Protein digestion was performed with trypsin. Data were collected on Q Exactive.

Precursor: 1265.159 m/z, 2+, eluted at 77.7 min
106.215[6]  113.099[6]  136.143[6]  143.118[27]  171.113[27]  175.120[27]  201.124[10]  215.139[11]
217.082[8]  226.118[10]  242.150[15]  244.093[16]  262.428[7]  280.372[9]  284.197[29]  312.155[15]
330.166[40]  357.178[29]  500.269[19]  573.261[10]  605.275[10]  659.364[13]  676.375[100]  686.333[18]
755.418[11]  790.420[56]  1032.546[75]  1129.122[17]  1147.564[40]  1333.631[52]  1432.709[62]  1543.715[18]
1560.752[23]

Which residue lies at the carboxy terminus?
R, that is, arginine.

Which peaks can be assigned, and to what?
y1 +R (175.120), y5 (676.375), y6 +N (790.420), y8 +IE (1032.546), y9 +D (1147.564), y10 +W (1333.631), y11 +V (1432.709), y12 +Q (1560.752), b2 +AV (171.113), b3 +L (284.197), b5 +TD (500.269), y5-NH3 (659.364), a2 (143.118), int(LT) (215.139), int(TD) (217.082), int(PQ) (226.118), int(LQ) (242.150), int(QD) (244.093), int(LTD-H2O) (312.155), int(LTD) (330.166), int(DLQ) (357.178)

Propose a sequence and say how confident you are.
#1 AVLTDLQDIQVWDIENPQLYR (0.99)

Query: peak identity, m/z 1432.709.
m/z 1432.709 = y11; the last 11 residues (VWDIENPQLYR), charge 1+.

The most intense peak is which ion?
m/z 676.375 is labelled y5, which refers to the last 5 residues (PQLYR), charge 1+.

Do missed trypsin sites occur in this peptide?
No site was missed.